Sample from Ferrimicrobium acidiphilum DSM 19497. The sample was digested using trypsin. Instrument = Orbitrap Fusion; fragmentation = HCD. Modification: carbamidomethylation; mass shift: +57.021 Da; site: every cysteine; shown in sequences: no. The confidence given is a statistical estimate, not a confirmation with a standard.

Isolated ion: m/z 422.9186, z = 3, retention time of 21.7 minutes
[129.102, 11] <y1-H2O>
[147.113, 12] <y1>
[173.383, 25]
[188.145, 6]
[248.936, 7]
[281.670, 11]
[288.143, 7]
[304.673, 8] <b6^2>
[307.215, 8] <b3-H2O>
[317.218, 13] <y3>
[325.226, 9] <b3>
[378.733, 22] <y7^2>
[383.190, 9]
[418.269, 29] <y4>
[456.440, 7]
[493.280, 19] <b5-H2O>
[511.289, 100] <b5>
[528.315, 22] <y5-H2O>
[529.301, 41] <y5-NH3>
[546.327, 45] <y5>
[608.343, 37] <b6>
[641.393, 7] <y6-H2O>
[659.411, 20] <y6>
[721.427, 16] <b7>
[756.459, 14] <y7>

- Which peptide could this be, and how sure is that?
  KPVGEPLQTGIK
How sure: very strong